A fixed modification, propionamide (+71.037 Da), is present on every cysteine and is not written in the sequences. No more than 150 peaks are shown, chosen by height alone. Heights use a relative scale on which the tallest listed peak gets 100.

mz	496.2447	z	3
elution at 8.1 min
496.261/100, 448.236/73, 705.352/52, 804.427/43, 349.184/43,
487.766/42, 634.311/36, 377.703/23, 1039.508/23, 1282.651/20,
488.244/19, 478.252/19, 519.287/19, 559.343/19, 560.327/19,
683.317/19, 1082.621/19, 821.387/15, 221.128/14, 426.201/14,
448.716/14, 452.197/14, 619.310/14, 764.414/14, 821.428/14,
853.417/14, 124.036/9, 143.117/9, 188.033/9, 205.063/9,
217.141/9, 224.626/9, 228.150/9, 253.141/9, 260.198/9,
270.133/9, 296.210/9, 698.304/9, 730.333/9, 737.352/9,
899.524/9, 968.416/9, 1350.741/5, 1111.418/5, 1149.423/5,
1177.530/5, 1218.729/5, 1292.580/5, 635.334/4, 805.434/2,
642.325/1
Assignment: GM[Oxidation]EVHIVADAVSSR - 90%
Mods: oxidation on M2
Elemental formula: C61H103N19O22S
Calculated mass: 1485.7246 Da
Precursor mass error: -8.3 ppm
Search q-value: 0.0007
Protein match: Isochorismatase domain containing 2 (A0A8C4DFE2)
Protein positions: 143-156
Labelled peaks: 349.184 (y(3) +SSR) | 224.626 (y(4)++ +V) | 519.287 (y(5) +A) | 634.311 (y(6) +D) | 705.352 (y(7) +A) | 804.427 (y(8) +V) | 1282.651 (y(12)) | 205.063 (b(2) +GM[Oxidation]) | 683.317 (b(6)) | 853.417 (b(8) +VA) | 1039.508 (b(10) +DA) | 805.434 (y(8) isotope)

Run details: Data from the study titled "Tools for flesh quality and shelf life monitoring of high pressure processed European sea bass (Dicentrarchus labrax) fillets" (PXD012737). Material from Dicentrarchus labrax was analysed. Recorded for this sample: run type: pooled QC. The peptides result from digestion with trypsin. Mass spectrometer used: TripleTOF 5600.